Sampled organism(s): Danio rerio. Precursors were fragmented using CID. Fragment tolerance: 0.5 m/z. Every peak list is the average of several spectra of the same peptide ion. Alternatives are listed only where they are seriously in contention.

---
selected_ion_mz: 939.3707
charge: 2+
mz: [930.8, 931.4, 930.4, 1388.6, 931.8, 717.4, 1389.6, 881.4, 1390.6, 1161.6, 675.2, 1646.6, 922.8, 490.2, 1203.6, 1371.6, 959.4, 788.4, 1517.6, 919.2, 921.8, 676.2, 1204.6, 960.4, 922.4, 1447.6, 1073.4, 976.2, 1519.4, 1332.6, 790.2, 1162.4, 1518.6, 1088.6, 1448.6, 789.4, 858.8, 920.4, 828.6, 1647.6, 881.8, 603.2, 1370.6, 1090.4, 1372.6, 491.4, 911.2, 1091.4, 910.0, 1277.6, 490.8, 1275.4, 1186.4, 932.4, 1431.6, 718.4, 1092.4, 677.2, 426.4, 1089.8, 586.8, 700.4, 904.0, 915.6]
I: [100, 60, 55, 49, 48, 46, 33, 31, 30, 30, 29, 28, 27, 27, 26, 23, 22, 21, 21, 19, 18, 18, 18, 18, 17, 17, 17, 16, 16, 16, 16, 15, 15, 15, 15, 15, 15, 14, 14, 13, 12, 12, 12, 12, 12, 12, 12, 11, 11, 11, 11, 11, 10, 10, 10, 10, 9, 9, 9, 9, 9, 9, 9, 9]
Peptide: GM(ox)PEDEDEGNANIEENV, firm, 99%
Formula: C73H112N20O36S; Theoretical neutral mass: 1876.7269 Da; Explained intensity: 52%
Peak identities: 930.8 (parent-18(2+)), 1388.6 (b13), 717.4 (y6), 1389.6 (b13 M+1), 675.2 (b6), 1646.6 (b15), 490.2 (y4), 1203.6 (y11), 1371.6 (b13-17), 959.4 (y9), 788.4 (y7), 1517.6 (b14), 919.2 (b8), 1204.6 (y11 M+1), 1447.6 (y13), 1073.4 (b10-17), 976.2 (b9), 1332.6 (y12), 790.2 (b7), 1518.6 (b14 M+1), 1088.6 (y10), 1448.6 (y13 M+1), 1647.6 (b15 M+1), 603.2 (y5), 1370.6 (b13-18), 1090.4 (b10), 1372.6 (b13-17 M+1), 1275.4 (b12), 718.4 (y6 M+1)